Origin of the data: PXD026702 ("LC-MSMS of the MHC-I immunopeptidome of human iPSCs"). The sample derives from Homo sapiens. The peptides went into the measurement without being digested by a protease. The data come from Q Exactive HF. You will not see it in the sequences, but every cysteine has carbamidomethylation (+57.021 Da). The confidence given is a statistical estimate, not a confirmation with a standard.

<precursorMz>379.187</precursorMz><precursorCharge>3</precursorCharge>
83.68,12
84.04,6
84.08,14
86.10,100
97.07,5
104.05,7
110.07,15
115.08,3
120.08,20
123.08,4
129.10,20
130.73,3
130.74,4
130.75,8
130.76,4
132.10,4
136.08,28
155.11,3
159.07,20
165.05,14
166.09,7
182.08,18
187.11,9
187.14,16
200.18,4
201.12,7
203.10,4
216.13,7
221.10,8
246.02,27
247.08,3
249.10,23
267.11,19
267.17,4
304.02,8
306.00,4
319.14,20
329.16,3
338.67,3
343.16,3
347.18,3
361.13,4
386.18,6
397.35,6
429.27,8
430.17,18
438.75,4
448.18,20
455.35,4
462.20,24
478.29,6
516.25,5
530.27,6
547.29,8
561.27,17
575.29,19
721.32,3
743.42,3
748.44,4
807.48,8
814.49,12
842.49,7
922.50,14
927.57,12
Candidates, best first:
* SKMDLIEHY (99%)
Mods: none | Elemental formula: C50H78N12O16S | Calculated mass: 1134.5379 Da | Matched intensity: 53% | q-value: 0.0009 | Protein match: GPN-loop GTPase 2 (GPN2, Q9H9Y4) | Location: 178-186 | Protein's organism: Homo sapiens
Fragment assignments: [(182.08, "y1"), (319.14, "y2"), (448.18, "y3"), (561.27, "y4"), (216.13, "b2"), (347.18, "b3"), (462.20, "b4"), (575.29, "b5"), (430.17, "y3-H2O"), (516.25, "y8-NH3++"), (329.16, "b3-H2O"), (547.29, "a5"), (247.08, "internal MD"), (249.10, "internal EH-H2O"), (267.11, "internal EH"), (84.04, "immonium E-H2O"), (84.08, "immonium K-NH3"), (86.10, "immonium L/I"), (104.05, "immonium M"), (110.07, "immonium H"), (136.08, "immonium Y")]